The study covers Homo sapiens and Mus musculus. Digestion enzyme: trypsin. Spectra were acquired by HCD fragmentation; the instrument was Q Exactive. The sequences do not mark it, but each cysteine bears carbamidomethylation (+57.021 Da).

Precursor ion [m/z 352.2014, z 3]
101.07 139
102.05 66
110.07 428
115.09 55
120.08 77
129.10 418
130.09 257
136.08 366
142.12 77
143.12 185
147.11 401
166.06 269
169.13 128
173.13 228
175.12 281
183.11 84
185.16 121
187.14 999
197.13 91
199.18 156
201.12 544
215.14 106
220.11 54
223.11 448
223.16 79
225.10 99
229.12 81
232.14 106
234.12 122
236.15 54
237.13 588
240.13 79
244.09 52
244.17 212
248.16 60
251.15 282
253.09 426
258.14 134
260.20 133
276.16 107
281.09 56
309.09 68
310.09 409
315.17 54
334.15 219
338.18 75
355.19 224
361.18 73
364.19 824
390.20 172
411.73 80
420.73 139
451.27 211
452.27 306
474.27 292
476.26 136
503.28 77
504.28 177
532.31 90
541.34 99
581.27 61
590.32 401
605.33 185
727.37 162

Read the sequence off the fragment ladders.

The precursor at m/z 352.2014, charge 3+, has a neutral mass of 1053.582 Da.

The y ions, taken from the C-terminus, build up from water plus a proton (19.018):
y1 147.11: +128.09 = K
y2 276.16: +129.05 = E
y3 390.20: +114.04 = N
y4 503.28: +113.08 = L/I
y5 590.32: +87.04 = S
y6 727.37: +137.05 = H
From: last y ion; to: whole peptide (MH+); difference: 327.22 = unidentified residues

Sequence with mass gaps: <gap 327.22>HSLNEK. Leu and Ile weigh the same, so both are written L.

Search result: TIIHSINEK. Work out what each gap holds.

327.22: TII, 327.216 by calculation
Peptide mass: 1053.582 Da (calculated).

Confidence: very high, 99%
Peaks accounted for:
102.05	immonium E
110.07	immonium H
129.10	y1-H2O+
130.09	y1-NH3+
147.11	y1+
187.14	a2+
197.13	b2-H2O+
215.14	b2+
258.14	y2-H2O+
276.16	y2+
315.17	internal-SIN
338.18	internal-IHS
355.19	y6-H2O++
364.19	y6++
390.20	y3+
411.73	y7-H2O++
420.73	y7++
451.27	internal-IIHS
503.28	y4+
590.32	y5+
727.37	y6+